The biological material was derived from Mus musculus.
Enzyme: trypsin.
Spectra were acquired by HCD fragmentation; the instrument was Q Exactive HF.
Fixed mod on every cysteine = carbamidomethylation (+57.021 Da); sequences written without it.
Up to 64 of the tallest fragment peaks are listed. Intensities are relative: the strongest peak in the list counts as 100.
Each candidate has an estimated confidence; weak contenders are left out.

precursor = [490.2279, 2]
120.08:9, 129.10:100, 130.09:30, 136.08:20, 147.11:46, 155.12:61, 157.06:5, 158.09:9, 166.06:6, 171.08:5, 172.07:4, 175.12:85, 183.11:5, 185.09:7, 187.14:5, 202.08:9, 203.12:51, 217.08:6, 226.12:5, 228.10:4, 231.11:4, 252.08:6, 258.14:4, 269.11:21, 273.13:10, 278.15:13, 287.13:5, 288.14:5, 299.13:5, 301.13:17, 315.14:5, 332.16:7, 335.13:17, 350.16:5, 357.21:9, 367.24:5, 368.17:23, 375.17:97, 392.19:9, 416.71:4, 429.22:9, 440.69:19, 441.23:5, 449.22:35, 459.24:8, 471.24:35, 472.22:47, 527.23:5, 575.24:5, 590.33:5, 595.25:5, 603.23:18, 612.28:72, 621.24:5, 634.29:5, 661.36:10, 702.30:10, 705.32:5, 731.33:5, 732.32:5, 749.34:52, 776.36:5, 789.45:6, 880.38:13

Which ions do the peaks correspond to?
147.11 is y1 +K, 278.15 is y2 +M, 392.19 is y3 +N, 449.22 is y4 +G, 612.28 is y5 +Y, 749.34 is y6 +H, 375.17 is y6^2, 880.38 is y7 +M, 440.69 is y7^2, 231.11 is b2 +VM, 368.17 is b3 +H, 702.30 is b6 +YGN, 129.10 is y1-H2O, 130.09 is y1-NH3, 595.25 is y5-NH3, 350.16 is b3-H2O, 203.12 is a2, 172.07 is internal GN, 269.11 is internal MH, 273.13 is internal HY-CO, 301.13 is internal HY, 335.13 is internal YGN, 136.08 is imm(Y)

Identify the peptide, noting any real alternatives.
VMHYGNMK (very strong, 99%)